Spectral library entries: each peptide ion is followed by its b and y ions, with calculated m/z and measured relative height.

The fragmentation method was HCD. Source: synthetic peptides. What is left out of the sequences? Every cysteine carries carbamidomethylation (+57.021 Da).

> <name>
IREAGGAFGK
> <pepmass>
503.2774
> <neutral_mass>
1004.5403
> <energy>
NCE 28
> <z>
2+
147.11;42 [y1] 204.13;98 [y2] 270.19;6 [b2]
328.18;3 [b7++] 351.20;37 [y3] 399.24;5 [b3]
401.71;2 [b8++] 422.24;5 [y4] 430.22;1 [b9++]
446.74;6 [y9++] 470.27;4 [b4] 479.26;3 [y5]
527.29;4 [b5] 536.28;7 [y6] 584.32;15 [b6]
607.32;6 [y7] 655.35;100 [b7] 736.36;18 [y8]
802.42;100 [b8] 859.44;70 [b9]
//

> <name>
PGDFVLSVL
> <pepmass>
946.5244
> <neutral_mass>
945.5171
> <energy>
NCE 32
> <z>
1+
155.08;3 [b2] 231.17;2 [y2] 270.11;90 [b3]
417.18;100 [b4] 516.25;84 [b5] 629.33;29 [b6]
716.36;17 [b7] 815.43;5 [b8]
//

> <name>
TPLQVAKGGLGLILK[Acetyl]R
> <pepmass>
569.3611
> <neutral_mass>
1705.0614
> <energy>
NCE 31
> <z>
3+
175.12;14 [y1] 199.11;28 [b2] 229.66;2 [y3++]
286.20;13 [y4++] 312.19;19 [b3] 342.74;2 [y5++]
345.22;20 [y2] 398.24;3 [b8++] 426.75;3 [b9++]
440.25;24 [b4] 458.31;87 [y3] 483.29;4 [b10++]
511.80;3 [b11++] 539.32;15 [b5] 548.86;33 [y10++]
568.35;11 [b12++] 571.39;97 [y4] 584.38;49 [y11++]
610.36;11 [b6] 624.89;6 [b13++] 633.92;75 [y12++]
684.48;24 [y5] 697.95;97 [y13++] 738.45;3 [b7]
741.50;92 [y6] 754.49;100 [y14++] 795.47;4 [b8]
803.01;22 [y15++] 852.49;9 [b9] 854.58;8 [y7]
911.60;15 [y8] 965.58;5 [b10] 968.63;63 [y9]
1022.60;9 [b11] 1096.72;13 [y10] 1135.68;7 [b12]
1167.76;16 [y11] 1266.83;5 [y12]
//

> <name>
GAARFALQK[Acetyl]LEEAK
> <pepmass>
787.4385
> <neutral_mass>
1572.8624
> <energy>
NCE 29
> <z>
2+
147.11;47 [y1] 218.15;95 [y2] 347.19;46 [y3]
356.20;6 [b4] 476.24;38 [y4] 493.28;100 [b9++]
503.27;5 [b5] 549.82;37 [b10++] 574.31;15 [b6]
589.32;35 [y5] 614.35;29 [b11++] 678.87;24 [b12++]
687.39;44 [b7] 759.42;26 [y6] 815.45;56 [b8]
887.48;16 [y7] 985.56;73 [b9] 1000.57;16 [y8]
1071.60;16 [y9] 1098.64;59 [b10] 1218.67;8 [y10]
1227.68;83 [b11] 1356.73;92 [b12] 1427.76;59 [b13]
//

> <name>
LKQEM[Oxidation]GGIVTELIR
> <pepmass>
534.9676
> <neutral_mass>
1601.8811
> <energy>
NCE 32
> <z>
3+
175.12;9 [y1] 242.19;4 [b2] 288.20;7 [y2]
316.19;5 [y5++] 365.73;3 [y6++] 370.24;2 [b3]
380.69;3 [b7++] 401.29;22 [y3] 437.23;2 [b8++]
499.29;2 [b4] 530.33;32 [y4] 537.29;1 [b10++]
631.38;100 [y5] 646.32;2 [b5] 703.34;1 [b6]
730.45;45 [y6] 745.41;4 [y13++] 760.37;23 [b7]
843.53;4 [y7] 873.45;26 [b8] 957.57;2 [y9]
972.52;3 [b9]
//

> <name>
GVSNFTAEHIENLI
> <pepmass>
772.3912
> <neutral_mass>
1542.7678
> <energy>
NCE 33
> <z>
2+
132.10;34 [y1] 157.10;100 [b2] 244.13;28 [b3]
245.19;51 [y2] 358.17;12 [b4] 505.24;30 [b5]
606.29;12 [b6] 650.30;12 [b12++] 738.41;33 [y6]
867.46;11 [y7] 938.49;26 [y8] 943.43;41 [b9]
1039.54;60 [y9] 1056.51;50 [b10] 1185.55;35 [b11]
1186.61;29 [y10] 1299.60;66 [b12] 1387.69;18 [y12]
1412.68;10 [b13]
//

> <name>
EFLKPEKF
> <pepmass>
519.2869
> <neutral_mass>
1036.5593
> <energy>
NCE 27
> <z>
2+
166.09;100 [y1] 277.12;51 [b2] 294.18;14 [y2]
381.23;5 [y6++] 390.20;6 [b3] 436.75;14 [b7++]
454.77;18 [y7++] 520.28;61 [y4] 648.37;27 [y5]
744.39;11 [b6] 761.46;36 [y6]
//

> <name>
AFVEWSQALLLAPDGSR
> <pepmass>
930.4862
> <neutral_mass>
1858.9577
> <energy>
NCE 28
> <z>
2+
175.12;2 [y1] 219.11;19 [b2] 318.18;14 [b3]
319.17;23 [y3] 434.20;2 [y4] 447.22;18 [b4]
531.25;95 [y5] 602.29;100 [y6] 633.30;10 [b5]
715.37;59 [y7] 720.34;6 [b6] 828.46;50 [y8]
848.39;6 [b7] 919.43;20 [b8] 941.54;39 [y9]
1012.58;31 [y10] 1032.51;17 [b9] 1140.64;19 [y11]
1145.60;14 [b10] 1227.67;41 [y12] 1258.68;5 [b11]
1329.72;3 [b12] 1413.75;18 [y13] 1542.79;6 [y14]
//

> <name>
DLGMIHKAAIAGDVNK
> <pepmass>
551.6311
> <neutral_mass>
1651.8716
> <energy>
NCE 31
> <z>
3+
147.11;9 [y1] 229.12;29 [b2] 261.16;24 [y2]
286.14;31 [b3] 302.16;4 [y6++] 358.70;2 [y7++]
360.22;16 [y3] 417.18;5 [b4] 433.73;4 [b8++]
469.25;5 [b9++] 475.25;5 [y4] 493.79;5 [y10++]
532.27;35 [y5] 562.31;38 [y11++] 603.31;60 [y6]
618.86;18 [y12++] 647.33;7 [b13++] 667.32;4 [b6]
684.38;7 [y13++] 712.89;100 [y14++] 716.39;18 [y7]
769.43;2 [y15++] 787.43;18 [y8] 795.42;2 [b7]
858.47;31 [y9] 866.46;4 [b8] 937.49;9 [b9]
986.56;20 [y10] 1123.62;4 [y11]
//

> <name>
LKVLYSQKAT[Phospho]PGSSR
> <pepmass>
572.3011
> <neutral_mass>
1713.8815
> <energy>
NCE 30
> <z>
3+
136.07;8 [Imm-Y] 175.12;6 [y1] 242.19;41 [b2]
252.13;5 [y5++] 262.15;4 [y2] 341.25;26 [b3]
406.20;2 [y4] 442.21;5 [y8++] 454.34;7 [b4]
503.26;100 [y5] 506.23;4 [y9++] 549.75;24 [y10++]
631.28;46 [y11++] 684.27;3 [y6] 687.82;52 [y12++]
737.36;80 [y13++] 755.31;10 [y7] 801.41;8 [y14++]
883.40;7 [y8] 1098.49;5 [y10]
//